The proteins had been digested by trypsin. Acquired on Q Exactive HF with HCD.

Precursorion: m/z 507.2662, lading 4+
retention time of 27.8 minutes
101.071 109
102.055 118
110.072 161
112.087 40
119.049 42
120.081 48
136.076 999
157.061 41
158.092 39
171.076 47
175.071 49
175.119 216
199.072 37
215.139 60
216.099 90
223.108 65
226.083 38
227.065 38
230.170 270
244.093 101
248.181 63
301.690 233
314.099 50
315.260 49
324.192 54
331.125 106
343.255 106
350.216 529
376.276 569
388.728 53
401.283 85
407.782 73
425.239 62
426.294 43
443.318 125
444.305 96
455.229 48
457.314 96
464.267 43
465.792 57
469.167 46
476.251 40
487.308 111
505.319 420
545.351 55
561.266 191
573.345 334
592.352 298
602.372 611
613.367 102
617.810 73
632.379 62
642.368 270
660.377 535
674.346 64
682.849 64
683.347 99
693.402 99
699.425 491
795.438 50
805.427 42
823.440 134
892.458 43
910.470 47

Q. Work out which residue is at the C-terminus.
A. Lysine (K).

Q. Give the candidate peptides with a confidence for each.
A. (tmt)-LTESYSSSQDPPEK(tmt)
Match probability: 0.99

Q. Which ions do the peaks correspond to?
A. y1+ 376.276, y2+ 505.319, y3+ 602.372, y3++ 301.690, y4+ 699.425, y4++ 350.216, b1+ 343.255, b2+ 444.305, b3+ 573.345, b4+ 660.377, b5+ 823.440, b6+ 910.470, y2-H2O+ 487.308, b2-H2O+ 426.294, b4-H2O+ 642.368, b5-H2O+ 805.427, b6-H2O+ 892.458, a1+ 315.260, a3+ 545.351, a4+ 632.379, internal-SS-H2O 157.061, internal-SS 175.071, internal-SQ 216.099, internal-QD 244.093, internal-SQD 331.125, immonium Q 101.071, immonium E 102.055, immonium Y 136.076, tag ion 230.170

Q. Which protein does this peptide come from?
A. Ubiquitin-like modifier-activating enzyme 1 (Uba1, Q5U300), residues 614 to 627; number of other genes with the same peptide: 3.

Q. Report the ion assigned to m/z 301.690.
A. mz=301.690; ion=y3++; description=the last 3 residues (PEK), charge 2+

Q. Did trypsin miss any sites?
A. The peptide contains none.

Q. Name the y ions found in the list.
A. y1, y2, y3 and y4.